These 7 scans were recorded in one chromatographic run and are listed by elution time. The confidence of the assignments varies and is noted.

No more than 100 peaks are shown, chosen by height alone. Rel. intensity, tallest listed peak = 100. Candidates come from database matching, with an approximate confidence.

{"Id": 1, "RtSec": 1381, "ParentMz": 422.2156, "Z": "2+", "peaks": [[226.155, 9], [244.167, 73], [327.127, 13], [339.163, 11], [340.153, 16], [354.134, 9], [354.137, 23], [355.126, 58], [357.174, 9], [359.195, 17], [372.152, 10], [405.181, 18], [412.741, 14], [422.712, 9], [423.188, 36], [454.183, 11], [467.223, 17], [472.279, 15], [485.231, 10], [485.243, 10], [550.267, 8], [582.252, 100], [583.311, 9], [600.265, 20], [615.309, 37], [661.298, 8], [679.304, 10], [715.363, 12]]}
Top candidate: QGEGIDPK, low, 45%; GQEGIDPK, very low, 30%
These differ by one swap of neighbours.
Fragment matches (first sequence): 226.155 = y2-H2O, 244.167 = y2, 354.137 = b4-H2O, 355.126 = b4-NH3, 359.195 = y3, 372.152 = b4, 467.223 = b5-H2O, 472.279 = y4, 485.231 = b5, 582.252 = b6-H2O, 600.265 = b6, 679.304 = b7-H2O, 715.363 = y7

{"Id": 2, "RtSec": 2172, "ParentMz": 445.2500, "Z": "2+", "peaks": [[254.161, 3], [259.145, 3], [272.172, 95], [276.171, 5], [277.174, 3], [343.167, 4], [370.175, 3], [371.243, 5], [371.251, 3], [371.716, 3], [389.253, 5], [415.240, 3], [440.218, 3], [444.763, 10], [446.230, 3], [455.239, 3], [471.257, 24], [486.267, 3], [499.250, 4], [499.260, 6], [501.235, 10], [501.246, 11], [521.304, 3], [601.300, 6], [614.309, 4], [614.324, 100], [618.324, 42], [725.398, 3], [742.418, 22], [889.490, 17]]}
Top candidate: FKLNDPR, very high, 98%
Modifications: none; Precursor mass error: +4.2 ppm; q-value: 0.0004; From protein: Minor capsid protein (A0A6M4B9U3)
Fragment matches: 254.161 = y2-H2O, 259.145 = b2-NH3, 272.172 = y2, 276.171 = b2, 370.175 = y3-NH3, 371.243 = b3-H2O, 371.716 = y6^2, 389.253 = b3, 440.218 = int. LNDP, 471.257 = int. KLND, 486.267 = b4-NH3, 501.246 = y4, 601.300 = b5-NH3, 614.324 = y5, 618.324 = b5, 725.398 = y6-NH3, 742.418 = y6, 889.490 = precursor

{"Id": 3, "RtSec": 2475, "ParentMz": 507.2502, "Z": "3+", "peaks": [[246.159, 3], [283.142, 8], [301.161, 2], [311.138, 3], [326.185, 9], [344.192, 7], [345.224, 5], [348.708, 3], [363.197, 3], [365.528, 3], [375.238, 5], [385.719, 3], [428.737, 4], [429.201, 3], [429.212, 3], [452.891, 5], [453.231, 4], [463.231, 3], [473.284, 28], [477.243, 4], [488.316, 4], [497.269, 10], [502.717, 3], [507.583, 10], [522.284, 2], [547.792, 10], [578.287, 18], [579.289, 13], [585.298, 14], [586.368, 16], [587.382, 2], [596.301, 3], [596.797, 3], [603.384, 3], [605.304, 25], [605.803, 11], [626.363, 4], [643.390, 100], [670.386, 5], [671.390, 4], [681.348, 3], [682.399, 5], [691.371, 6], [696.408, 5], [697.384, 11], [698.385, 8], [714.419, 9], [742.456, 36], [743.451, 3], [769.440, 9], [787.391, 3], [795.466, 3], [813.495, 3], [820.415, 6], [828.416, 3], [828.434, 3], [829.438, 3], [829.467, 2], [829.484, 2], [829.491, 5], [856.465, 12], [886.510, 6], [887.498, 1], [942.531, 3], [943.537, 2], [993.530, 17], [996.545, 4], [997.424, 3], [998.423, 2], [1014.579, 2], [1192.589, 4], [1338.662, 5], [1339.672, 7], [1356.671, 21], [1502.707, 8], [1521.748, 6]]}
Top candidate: YFDTHSSGHLISR, very high, 99%
Modifications: none; Precursor mass error: +4.8 ppm; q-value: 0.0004
Fragment matches: 283.142 = a2, 311.138 = b2, 365.528 = y10^3, 375.238 = y3, 428.737 = y8^2, 488.316 = y4, 497.269 = y9^2, 547.792 = y10^2, 596.301 = y11-H2O^2, 596.797 = y11-NH3^2, 605.304 = y11^2, 605.803 = y11^2 isotope, 682.399 = y6, 769.440 = y7, 856.465 = y8, 993.530 = y9, 1192.589 = y11-NH3, 1338.662 = y12-H2O, 1339.672 = y12-H2O isotope, 1356.671 = y12
Probably co-isolated: AGGSVGIQVAR, 2+, precursor 507.79. Ions: 246.159 = y2, 345.224 = y3, 429.212 = b6, 473.284 = y4, 586.368 = y5, 643.390 = y6, 742.456 = y7, 829.491 = y8, 886.510 = y9, 943.537 = y10

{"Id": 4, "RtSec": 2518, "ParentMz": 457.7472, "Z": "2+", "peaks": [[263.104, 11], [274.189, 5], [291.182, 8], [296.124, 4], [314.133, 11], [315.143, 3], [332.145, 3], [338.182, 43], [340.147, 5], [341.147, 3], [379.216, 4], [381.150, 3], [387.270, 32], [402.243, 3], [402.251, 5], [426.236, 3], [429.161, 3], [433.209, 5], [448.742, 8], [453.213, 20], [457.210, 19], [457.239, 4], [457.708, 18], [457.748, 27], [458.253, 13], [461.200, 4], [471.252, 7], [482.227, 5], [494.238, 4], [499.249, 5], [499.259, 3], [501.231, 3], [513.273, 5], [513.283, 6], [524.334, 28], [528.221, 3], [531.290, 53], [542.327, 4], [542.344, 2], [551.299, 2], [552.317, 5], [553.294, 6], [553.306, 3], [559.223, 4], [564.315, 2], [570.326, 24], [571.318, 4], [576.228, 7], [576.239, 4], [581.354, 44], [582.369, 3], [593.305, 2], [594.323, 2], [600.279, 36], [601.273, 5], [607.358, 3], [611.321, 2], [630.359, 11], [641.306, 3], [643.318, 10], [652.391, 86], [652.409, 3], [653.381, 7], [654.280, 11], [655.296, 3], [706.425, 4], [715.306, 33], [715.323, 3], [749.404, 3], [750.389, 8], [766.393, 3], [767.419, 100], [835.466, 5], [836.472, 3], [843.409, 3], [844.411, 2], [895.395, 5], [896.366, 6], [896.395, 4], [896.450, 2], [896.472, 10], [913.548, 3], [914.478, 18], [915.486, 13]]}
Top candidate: FDAGHLVR, very high, 99%
Modifications: none; Precursor mass error: +3.1 ppm; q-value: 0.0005
Fragment matches: 263.104 = b2, 274.189 = y2, 291.182 = y5^2, 381.150 = int. DAGH, 387.270 = y3, 448.742 = precursor-H2O^2, 457.748 = precursor^2, 458.253 = precursor^2 isotope, 524.334 = y4, 528.221 = b5, 581.354 = y5, 641.306 = b6, 652.391 = y6, 749.404 = y7-H2O, 750.389 = y7-NH3, 767.419 = y7

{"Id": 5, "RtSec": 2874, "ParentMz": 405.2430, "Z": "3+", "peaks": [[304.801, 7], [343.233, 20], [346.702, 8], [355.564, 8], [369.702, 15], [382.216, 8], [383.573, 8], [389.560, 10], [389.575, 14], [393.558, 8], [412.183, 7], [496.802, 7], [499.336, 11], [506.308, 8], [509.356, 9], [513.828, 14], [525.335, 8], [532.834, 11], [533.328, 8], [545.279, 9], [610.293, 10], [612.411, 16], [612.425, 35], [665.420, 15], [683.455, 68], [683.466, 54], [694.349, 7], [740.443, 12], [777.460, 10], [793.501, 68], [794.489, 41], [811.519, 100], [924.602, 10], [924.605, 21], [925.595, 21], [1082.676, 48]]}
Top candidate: MGTIQALRPVK, very high, 99%
Modifications: none; Precursor mass error: +4.9 ppm; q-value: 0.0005
Fragment matches: 343.233 = y3, 499.336 = y4, 532.834 = y10-H2O^2, 533.328 = y10-NH3^2, 612.425 = y5, 683.455 = y6, 794.489 = y7-NH3, 811.519 = y7, 924.602 = y8, 1082.676 = y10

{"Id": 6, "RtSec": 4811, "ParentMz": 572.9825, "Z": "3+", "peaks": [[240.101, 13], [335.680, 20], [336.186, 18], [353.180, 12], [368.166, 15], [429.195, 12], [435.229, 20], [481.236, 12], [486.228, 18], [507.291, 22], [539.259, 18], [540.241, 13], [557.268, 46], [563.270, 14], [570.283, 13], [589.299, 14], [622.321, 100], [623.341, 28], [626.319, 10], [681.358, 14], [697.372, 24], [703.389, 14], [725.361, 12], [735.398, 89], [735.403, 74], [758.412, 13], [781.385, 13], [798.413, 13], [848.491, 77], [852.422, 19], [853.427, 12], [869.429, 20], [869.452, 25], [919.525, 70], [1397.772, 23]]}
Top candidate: ATQQQLQALIDFNVK, high, 90%
Modifications: none; Precursor mass error: +2.9 ppm; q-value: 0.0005
Fragment matches: 486.228 = int. TQQQ, 507.291 = y4, 539.259 = b5-H2O, 540.241 = b5-NH3, 557.268 = b5, 622.321 = y5, 735.403 = y6, 781.385 = b7-NH3, 798.413 = b7, 848.491 = y7, 852.422 = b8-NH3, 853.427 = b8-NH3 isotope, 869.452 = b8, 919.525 = y8

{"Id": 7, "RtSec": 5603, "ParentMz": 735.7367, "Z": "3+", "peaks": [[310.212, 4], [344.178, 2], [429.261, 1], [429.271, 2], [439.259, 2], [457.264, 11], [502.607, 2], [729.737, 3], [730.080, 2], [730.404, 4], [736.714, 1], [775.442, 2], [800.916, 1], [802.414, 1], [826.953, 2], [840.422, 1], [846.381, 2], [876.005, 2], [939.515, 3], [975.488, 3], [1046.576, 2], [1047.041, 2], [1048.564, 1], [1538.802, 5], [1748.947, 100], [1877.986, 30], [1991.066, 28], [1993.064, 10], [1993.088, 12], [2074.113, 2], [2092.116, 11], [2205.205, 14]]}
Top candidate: LTLEPLYRPEAFDLGLVMK, high, 90%
Modifications: none; Precursor mass error: -1.5 ppm; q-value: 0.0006
Fragment matches: 310.212 = b3-H2O, 429.271 = a4, 439.259 = b4-H2O, 457.264 = b4, 729.737 = precursor-H2O^3, 775.442 = y7, 1046.576 = y18^2, 1538.802 = y13, 1748.947 = y15, 1877.986 = y16, 1991.066 = y17, 2074.113 = y18-H2O, 2092.116 = y18, 2205.205 = precursor

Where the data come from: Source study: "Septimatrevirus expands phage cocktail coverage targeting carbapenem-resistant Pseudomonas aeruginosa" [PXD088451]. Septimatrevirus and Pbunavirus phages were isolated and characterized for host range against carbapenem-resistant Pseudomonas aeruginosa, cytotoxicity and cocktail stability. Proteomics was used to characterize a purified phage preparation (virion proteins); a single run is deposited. The protease here was trypsin. For these measurements the instrument was timsTOF HT.